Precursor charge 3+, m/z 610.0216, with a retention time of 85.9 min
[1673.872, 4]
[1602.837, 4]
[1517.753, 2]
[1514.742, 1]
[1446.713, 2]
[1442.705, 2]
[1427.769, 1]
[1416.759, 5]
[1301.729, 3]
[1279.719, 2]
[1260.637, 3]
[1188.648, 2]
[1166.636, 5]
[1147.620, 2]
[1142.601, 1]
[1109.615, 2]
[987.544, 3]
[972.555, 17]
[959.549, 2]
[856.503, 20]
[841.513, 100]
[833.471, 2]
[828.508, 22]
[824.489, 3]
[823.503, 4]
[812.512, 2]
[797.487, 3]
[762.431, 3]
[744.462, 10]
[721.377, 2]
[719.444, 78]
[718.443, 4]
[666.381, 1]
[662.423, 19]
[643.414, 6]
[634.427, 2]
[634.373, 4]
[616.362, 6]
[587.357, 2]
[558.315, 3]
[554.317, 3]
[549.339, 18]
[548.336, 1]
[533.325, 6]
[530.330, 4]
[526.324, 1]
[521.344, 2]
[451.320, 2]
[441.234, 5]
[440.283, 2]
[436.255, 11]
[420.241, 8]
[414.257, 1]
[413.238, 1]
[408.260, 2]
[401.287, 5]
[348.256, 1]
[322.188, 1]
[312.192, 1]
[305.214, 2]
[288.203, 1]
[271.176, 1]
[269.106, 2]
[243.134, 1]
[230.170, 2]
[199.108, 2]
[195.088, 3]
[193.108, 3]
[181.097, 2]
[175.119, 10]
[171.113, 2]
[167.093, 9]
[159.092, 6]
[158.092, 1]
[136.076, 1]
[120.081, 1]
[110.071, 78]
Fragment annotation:
175.119	y_1 +R
288.203	y_2 +L
401.287	y_3 +L
530.330	y_4 +E
643.414	y_5 +I
744.462	y_6 +T
841.513	y_7 +P
972.555	y_8 +M
1109.615	y_9 +H
1166.636	y_10 +G
1279.719	y_11 +L
436.255	b_1 +[+304.2071]-M
549.339	b_2 +L
662.423	b_3 +L
719.444	b_4 +G
856.503	b_5 +H
987.544	b_6 +M
1427.769	b_10
158.092	y_1-NH3
271.176	y_2-NH3
823.503	y_7-H2O
824.489	y_7-NH3
408.260	a_1
521.344	a_2
634.427	a_3
828.508	a_5
959.549	a_6
167.093	int(GH-CO)
171.113	int(LG)
181.097	int(PT-H2O)
195.088	int(GH)
199.108	int(PT)
243.134	int(IE)
269.106	int(HM)
312.192	int(PTI)
441.234	int(PTIE)
554.317	int(PTIEL)
110.071	imm. H
305.214	tag ion
Candidate: [+304.2071]-MLLGHMPTIELLR
Conf.: very high
Next best: none
Modified residues: a TMTpro tag on the N-terminus
Formula: C76[13C]7H143N19[15N]2O20S2
Explained intensity: 82%
Backbone bonds with an ion: 12 of 12
Stretches of unproven order: none

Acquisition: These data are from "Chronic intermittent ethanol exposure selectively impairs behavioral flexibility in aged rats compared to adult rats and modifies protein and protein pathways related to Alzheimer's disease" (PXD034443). Taxon: Rattus norvegicus. The peptides result from digestion with trypsin. Acquisition instrument: Q Exactive HF.